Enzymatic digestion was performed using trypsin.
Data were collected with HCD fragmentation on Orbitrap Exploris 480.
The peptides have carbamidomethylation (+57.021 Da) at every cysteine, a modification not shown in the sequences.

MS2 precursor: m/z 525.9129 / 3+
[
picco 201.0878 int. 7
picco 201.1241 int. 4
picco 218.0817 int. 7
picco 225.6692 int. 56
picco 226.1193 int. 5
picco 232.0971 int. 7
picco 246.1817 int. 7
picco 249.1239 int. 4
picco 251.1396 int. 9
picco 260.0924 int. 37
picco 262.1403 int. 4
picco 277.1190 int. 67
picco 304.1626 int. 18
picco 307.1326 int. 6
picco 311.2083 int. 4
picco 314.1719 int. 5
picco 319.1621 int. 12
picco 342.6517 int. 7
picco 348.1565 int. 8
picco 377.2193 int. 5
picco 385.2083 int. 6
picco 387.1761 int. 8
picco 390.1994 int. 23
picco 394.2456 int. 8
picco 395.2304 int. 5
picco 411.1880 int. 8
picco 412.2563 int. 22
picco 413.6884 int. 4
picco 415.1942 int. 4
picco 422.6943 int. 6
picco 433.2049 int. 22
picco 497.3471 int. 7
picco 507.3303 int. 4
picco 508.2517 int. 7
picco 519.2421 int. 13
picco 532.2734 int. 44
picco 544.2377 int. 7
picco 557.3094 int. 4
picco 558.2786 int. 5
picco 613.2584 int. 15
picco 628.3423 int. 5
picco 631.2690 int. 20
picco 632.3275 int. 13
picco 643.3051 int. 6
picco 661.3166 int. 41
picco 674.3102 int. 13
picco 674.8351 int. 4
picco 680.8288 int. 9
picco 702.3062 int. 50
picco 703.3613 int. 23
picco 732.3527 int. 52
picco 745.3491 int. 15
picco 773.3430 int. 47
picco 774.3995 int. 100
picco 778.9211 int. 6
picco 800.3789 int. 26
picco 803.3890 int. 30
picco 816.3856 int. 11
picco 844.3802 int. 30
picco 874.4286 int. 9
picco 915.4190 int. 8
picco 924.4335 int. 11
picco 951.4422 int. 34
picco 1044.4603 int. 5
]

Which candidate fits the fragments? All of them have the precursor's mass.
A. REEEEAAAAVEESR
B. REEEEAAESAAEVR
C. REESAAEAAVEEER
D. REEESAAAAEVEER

Chosen: D (REEESAAAAEVEER). b and y ions matched to peaks: 2 for A, 3 for B, 11 for C and 17 for D.

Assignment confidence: 99%
Labelled peaks: 201.09 [int. AE], 304.16 [y2], 307.13 [b5-H2O++], 342.65 [b6-H2O++], 387.18 [b7++], 413.69 [b8-H2O++], 415.19 [b3], 422.69 [b8++], 433.20 [y3], 532.27 [y4], 544.24 [b4], 613.26 [b5-H2O], 631.27 [b5], 643.31 [y5-H2O], 661.32 [y5], 674.31 [a6], 702.31 [b6], 732.35 [y6], 745.35 [a7], 773.34 [b7], 803.39 [y7], 816.39 [a8], 844.38 [b8], 874.43 [y8], 915.42 [b9], 1044.46 [b10]